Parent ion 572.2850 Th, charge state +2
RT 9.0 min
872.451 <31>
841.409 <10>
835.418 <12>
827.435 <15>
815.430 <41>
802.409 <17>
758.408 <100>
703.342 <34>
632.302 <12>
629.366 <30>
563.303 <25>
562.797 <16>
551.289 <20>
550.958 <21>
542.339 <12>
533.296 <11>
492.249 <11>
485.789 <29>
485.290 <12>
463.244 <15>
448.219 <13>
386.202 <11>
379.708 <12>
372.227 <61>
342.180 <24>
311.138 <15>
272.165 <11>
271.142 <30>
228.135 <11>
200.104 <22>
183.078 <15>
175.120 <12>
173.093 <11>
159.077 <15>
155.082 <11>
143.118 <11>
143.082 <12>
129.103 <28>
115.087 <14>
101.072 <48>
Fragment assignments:
| m/z | ion |
|---|---|
| 372.227 | y4 |
| 629.366 | y7 +SGL |
| 758.408 | y8 +E |
| 379.708 | y8^2 |
| 815.430 | y9 +G |
| 129.103 | y1-H2O |
| 463.244 | y10-H2O^2 |
| 183.078 | b2-H2O |
| 311.138 | b3-H2O |
| 173.093 | a2 |
| 101.072 | immonium Q |
Best candidate: EAQGESGLPGAK
Confidence: good, 90%
Chemical formula: C47H78N14O19
Calculated monoisotopic mass: 1142.5568 Da
Precursor mass error: -1.2 ppm
Explained intensity: 44%
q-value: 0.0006
Protein's organism: Acididesulfobacillus acetoxydans

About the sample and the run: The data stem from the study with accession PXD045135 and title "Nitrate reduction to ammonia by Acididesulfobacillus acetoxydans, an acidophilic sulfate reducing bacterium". Species: Acididesulfobacillus acetoxydans. Protein digestion was performed with trypsin. Acquired on Orbitrap Exploris 480 with HCD.